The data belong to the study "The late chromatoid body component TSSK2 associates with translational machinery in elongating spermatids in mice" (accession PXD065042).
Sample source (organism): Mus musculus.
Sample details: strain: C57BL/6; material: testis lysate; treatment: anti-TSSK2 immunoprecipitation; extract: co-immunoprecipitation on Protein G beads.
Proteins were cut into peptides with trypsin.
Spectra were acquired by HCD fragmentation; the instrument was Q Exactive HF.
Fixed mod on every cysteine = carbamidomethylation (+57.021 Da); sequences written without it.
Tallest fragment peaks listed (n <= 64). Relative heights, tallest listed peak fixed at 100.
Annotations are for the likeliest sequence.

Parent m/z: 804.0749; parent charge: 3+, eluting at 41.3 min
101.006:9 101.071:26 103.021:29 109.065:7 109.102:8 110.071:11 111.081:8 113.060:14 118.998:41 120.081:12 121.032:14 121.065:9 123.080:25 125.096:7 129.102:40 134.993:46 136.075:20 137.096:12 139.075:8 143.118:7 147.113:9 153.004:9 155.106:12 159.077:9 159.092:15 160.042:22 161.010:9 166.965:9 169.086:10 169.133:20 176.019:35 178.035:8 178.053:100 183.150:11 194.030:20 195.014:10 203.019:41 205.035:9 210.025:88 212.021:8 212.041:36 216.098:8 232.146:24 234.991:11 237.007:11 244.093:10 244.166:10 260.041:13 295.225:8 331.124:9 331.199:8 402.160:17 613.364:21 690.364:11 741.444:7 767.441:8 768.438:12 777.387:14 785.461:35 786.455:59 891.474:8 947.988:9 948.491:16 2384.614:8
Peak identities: y(1) at 147.11, y(2) at 244.17, y(3) at 331.20, y(6) at 613.36, y(15)(2+) at 891.47, y(16)(2+) at 948.49, b(2) at 159.08, b(4) at 402.16, y(1)-H2O at 129.10, Q immonium at 101.07, F immonium at 120.08, Y immonium at 136.08, W immonium at 159.09
Assignment: ASQDINSYLSWFQ[Deamidated]QKPGKSPK (prob. 35%); alternatively ASQDINSYLSWFQQ[Deamidated]KPGKSPK (prob. 30%); alternatively ASQDIN[Deamidated]SYLSWFQQKPGKSPK (prob. 15%); alternatively anything else (prob. 20%)
Too few site-determining ions to place the modification firmly.
Observed mass: 2409.203 Da